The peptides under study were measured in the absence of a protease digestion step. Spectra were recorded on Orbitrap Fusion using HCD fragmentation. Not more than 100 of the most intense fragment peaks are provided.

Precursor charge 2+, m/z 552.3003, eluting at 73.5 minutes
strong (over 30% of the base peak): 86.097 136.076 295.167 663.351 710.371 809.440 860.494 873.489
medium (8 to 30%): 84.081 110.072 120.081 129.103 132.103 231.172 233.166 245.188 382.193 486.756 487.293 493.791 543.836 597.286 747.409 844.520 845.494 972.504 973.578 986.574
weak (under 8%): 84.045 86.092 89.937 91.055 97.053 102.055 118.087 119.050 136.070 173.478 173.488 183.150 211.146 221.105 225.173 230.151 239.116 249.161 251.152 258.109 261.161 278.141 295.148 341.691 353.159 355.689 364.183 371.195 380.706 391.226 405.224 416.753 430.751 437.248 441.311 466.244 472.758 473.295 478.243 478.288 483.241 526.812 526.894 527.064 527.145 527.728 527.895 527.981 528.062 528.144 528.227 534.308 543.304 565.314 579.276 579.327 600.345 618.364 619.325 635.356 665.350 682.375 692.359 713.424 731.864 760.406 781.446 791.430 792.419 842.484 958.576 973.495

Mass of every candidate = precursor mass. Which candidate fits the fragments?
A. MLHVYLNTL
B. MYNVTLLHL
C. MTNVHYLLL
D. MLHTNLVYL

MLHTNLVYL, candidate D. The counts of b and y ions that match are 4 for A, 3 for B, 4 for C and 11 for D.

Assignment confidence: 0.98
Fragment ions: 86.10 -> imm L/I, 110.07 -> imm H, 132.10 -> y1, 136.08 -> imm Y, 221.11 -> internal HT-18, 239.12 -> internal HT, 251.15 -> internal LH, 295.17 -> y2, 353.16 -> internal HTN, 355.69 -> b6^2+, 364.18 -> b3-18, 382.19 -> b3, 405.22 -> b7^2+, 466.24 -> internal LHTN, 478.24 -> b8-17^2+, 483.24 -> b4, 486.76 -> b8^2+, 579.28 -> b5-18, 597.29 -> b5, 682.38 -> a6, 692.36 -> b6-18, 710.37 -> b6, 781.45 -> a7, 791.43 -> b7-18, 792.42 -> b7-17, 809.44 -> b7, 972.50 -> b8
Apparently also in the isolation window: RLYTEPLLV [z=2] - 118.09 -> y1, 231.17 -> y2, 441.31 -> y4, 534.31 -> b4, 663.35 -> b5, 760.41 -> b6, 873.49 -> b7, 986.57 -> b8